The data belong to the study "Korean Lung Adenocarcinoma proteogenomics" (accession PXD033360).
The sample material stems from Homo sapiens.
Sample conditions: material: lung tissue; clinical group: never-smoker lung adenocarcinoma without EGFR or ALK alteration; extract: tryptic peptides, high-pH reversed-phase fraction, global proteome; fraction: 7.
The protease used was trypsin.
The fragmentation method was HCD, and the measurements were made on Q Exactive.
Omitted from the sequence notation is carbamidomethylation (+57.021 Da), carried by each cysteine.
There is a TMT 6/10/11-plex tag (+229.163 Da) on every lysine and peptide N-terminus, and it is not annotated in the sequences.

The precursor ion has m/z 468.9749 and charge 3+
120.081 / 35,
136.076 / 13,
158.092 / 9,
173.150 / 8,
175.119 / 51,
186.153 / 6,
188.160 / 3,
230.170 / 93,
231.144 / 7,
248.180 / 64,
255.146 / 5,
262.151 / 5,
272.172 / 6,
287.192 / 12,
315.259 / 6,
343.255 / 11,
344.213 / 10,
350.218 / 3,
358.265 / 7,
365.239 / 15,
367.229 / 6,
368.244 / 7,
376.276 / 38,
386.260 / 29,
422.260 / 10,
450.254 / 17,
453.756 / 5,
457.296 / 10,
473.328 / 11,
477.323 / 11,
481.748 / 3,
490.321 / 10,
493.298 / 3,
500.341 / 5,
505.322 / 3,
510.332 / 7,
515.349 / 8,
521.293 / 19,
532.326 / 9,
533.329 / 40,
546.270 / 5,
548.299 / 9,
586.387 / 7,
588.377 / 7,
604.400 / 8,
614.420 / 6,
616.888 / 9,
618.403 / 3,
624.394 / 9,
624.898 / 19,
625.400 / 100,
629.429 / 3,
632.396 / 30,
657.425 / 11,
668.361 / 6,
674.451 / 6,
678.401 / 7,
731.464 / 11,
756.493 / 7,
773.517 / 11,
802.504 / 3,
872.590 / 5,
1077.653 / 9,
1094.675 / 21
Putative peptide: GVFVVAAKR
Match confidence: 99%
Other contenders: none found
Modifications: only the fixed ones | Formula: C60[13C]8H115N15[15N]2O14 | Precursor error: +0.7 ppm | Matched intensity: 42% | Backbone bonds with an ion: 7 of 8 | From protein: 3-ketoacyl-CoA thiolase, mitochondrial (ACAA2, P42765) | Neutral mass: 1403.903 Da | Stretches of unproven order: A7-K8
Identified fragments:
120.081 imm F
158.092 y1-NH3
175.119 y1
230.170 intact tag
287.192 b1
358.265 a2
386.260 b2
500.341 int(AAK)
510.332 y7++
515.349 y2-NH3
533.329 b3
586.387 y3-NH3
604.400 a4
632.396 b4
657.425 y4-NH3
674.451 y4
731.464 b5
756.493 y5-NH3
773.517 y5
802.504 b6
872.590 y6